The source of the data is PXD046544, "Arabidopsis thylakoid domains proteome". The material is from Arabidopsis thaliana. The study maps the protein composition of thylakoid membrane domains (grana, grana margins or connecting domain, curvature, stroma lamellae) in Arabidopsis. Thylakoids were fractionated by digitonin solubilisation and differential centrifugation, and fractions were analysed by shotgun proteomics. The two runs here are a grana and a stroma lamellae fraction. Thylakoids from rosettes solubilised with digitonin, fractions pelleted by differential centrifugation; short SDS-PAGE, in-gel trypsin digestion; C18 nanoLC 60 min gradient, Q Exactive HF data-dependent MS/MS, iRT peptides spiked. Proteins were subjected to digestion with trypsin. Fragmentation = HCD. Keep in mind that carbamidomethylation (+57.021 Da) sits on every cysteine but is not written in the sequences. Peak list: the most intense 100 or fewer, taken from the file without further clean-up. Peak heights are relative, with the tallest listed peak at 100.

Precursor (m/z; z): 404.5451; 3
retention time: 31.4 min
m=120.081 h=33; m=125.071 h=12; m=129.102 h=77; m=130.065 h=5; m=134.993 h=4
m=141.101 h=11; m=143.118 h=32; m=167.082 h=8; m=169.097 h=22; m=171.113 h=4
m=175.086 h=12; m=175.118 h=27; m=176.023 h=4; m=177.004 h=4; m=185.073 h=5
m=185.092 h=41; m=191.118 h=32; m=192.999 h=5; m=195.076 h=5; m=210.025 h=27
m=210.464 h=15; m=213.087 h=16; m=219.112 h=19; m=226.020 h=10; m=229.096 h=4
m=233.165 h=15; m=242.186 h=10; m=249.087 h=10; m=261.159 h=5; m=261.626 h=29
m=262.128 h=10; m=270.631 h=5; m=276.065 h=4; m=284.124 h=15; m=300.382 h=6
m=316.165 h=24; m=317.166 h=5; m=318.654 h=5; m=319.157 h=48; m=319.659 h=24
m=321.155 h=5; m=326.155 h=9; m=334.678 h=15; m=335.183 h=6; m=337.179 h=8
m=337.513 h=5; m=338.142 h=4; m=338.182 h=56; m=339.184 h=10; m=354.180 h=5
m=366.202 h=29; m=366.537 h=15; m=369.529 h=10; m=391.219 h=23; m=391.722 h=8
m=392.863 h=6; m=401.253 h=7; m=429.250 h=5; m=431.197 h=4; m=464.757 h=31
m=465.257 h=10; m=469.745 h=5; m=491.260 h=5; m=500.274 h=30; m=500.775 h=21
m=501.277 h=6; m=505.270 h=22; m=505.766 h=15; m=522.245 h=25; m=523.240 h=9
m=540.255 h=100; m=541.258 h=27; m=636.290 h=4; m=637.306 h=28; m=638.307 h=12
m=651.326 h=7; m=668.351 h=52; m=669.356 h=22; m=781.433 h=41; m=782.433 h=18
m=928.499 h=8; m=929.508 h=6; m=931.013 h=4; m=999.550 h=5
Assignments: y_1+ +R (175.12); y_2+ +Y (338.18); y_3+ +W(ox) (540.26); y_3++ (270.63); y_4+ +K (668.35); y_4++ (334.68); y_5+ +L (781.43); y_5++ (391.22); y_6+ +F (928.50); y_6++ (464.76); y_7+ +A (999.55); y_7++ (500.27); y_8+++ +P (366.20); b_2+ +DP (213.09); b_3+ +A (284.12); b_4+ +F (431.20); y_2-NH3+ (321.16); y_3-H2O+ (522.25); y_4-NH3+ (651.33); b_2-H2O+ (195.08); a_2+ (185.09); int(PA-CO) (141.10); int(PA) (169.10); int(AF-CO) (191.12); int(AF) (219.11); int(FL-CO) (233.17); int(LK) (242.19); int(FL) (261.16); int(PAF) (316.17); int(PAFL) (429.25); F immonium (120.08); int(PAF) isotope (317.17); y_2+ isotope (339.18); y_8+++ isotope (366.54); y_5++ isotope (391.72); y_6++ isotope (465.26); y_7++ isotope (500.78); y_7++ 2nd isotope (501.28); y_3+ isotope (541.26); y_4+ isotope (669.36); y_5+ isotope (782.43); y_6+ isotope (929.51)
Peptide matches:
1. DPAFLKW(ox)YR | 0.75
2. something else | 0.25
Measured neutral mass: 1210.613 Da